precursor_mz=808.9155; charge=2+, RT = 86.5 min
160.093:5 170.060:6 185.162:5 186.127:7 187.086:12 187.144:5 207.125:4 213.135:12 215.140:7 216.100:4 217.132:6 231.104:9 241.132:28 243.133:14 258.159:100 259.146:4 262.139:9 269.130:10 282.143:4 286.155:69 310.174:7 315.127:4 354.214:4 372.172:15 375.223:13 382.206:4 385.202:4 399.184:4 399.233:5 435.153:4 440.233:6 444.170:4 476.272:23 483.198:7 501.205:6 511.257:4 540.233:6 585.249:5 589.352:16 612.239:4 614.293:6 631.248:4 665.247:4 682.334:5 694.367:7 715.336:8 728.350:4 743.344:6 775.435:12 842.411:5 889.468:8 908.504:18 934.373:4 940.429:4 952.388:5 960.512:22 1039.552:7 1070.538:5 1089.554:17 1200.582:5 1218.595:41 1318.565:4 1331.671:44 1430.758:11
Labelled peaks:
258.16: a2+
286.16: b2+
1331.67: y11+
1218.60: y10+
476.27: y4+
960.51: y8+
1089.55: y9+
589.35: y5+
243.13: IE internal
375.22: y3+
775.44: y6+
1430.76: y12+
262.14: y2+
889.47: y7+
215.14: LT internal
501.21: EANW internal
399.23: b3+
187.14: LT-CO internal
1200.58: y10-H2O+
842.41: b7+
315.13: EAN internal
444.17: EEAN internal
728.35: b6+
Match: WVIEEANWLTLDK
Posterior probability: 99%
Not ruled out: none
Molecular formula: C76H113N17O22; Matched intensity: 62%; Bond coverage: 11 of 12; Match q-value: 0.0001; Source protein: Glycine N-methyltransferase (Gnmt, P13255); Location: 111-123; Organism: Rattus norvegicus; Neutral mass: 1615.816 Da; Order taken from the database: D12-K13

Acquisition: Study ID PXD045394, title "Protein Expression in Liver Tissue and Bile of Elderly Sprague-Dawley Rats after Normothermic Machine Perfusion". The sample is from Rattus norvegicus. The study asks how donor age affects liver graft quality during normothermic ex vivo machine perfusion. Livers from 3- and 12-month-old rats were either perfused for 6 hours at 37 °C or kept in static cold storage as reference (6 per group). Liver tissue and bile after perfusion were analysed by label-free proteomics. Conditions of this sample: strain: Sprague-Dawley; material: liver tissue. Digestion protease: trypsin. The instrument in this experiment was impact II.